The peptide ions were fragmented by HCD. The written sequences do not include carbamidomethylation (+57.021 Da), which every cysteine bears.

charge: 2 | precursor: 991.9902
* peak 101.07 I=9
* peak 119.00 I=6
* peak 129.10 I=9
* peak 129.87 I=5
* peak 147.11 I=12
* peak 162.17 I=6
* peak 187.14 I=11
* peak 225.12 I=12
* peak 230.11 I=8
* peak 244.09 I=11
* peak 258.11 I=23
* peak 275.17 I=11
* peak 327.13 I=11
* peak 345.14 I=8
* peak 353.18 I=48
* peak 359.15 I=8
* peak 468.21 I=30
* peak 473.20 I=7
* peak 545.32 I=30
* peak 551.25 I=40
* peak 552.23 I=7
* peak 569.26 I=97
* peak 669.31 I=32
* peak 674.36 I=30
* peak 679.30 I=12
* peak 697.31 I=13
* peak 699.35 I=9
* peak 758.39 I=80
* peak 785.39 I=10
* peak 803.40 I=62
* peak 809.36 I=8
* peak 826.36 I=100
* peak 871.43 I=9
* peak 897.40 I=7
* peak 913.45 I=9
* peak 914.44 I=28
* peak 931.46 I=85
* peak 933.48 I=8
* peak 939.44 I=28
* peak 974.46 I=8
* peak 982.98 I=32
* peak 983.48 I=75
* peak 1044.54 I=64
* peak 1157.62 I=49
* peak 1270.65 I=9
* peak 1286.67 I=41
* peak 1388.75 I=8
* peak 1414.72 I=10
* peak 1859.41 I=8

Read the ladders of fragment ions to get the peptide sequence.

The precursor ion (m/z 991.9902, charge 2+) has a neutral mass of 1981.966 Da.

We read the y series from the C-terminus, starting from water plus a proton (19.018):
y1 147.11: +128.09 = K
y2 275.17: +128.06 = Q
y4 545.32: +270.15 = a mass that would fit N + R
y5 674.36: +129.04 = E
y6 803.40: +129.04 = E
y7 931.46: +128.06 = Q
y8 1044.54: +113.08 = L/I
y9 1157.62: +113.08 = L/I
y10 1286.67: +129.05 = E
y11 1414.72: +128.05 = Q
Remainder from the last y ion to MH+: 568.25 = an unresolved gap

The b series is read from the N-terminus and starts from a proton (1.007):
b ion 225.12: +224.11 = an unresolved gap
b ion 353.18: +128.06 = Q
b ion 468.21: +115.03 = D
b ion 569.26: +101.05 = T
b ion 697.31: +128.05 = Q
b ion 826.36: +129.05 = E
b ion 939.44: +113.08 = L/I

Result: <224.11>QDTQELLQEE<270.15>QK, incomplete where a mass is shown. L stands for leucine or isoleucine, which have the same mass.

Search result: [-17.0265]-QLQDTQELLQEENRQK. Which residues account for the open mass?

224.11: [-17.0265]-QL, 224.116 by calculation
270.15: NR, 270.144 by calculation
Its calculated mass is 1981.970 Da, and the precursor gives 1981.966.

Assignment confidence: confident
Labelled peaks: 147.11 is y(1); 275.17 is y(2); 545.32 is y(4); 674.36 is y(5); 803.40 is y(6); 931.46 is y(7); 1044.54 is y(8); 1157.62 is y(9); 1286.67 is y(10); 1414.72 is y(11); 758.39 is y(12)(2+); 225.12 is b(2); 353.18 is b(3); 468.21 is b(4); 569.26 is b(5); 697.31 is b(6); 826.36 is b(7); 939.44 is b(8); 129.10 is y(1)-18; 785.39 is y(6)-18; 913.45 is y(7)-18; 914.44 is y(7)-17; 699.35 is y(11)-17(2+); 871.43 is y(14)-17(2+); 551.25 is b(5)-18; 552.23 is b(5)-17; 679.30 is b(6)-18; 982.98 is p-18(2+); 983.48 is p-17(2+); 230.11 is TQ internal; 244.09 is QD internal; 258.11 is QE internal; 359.15 is TQE internal; 473.20 is QDTQ internal; 101.07 is immonium Q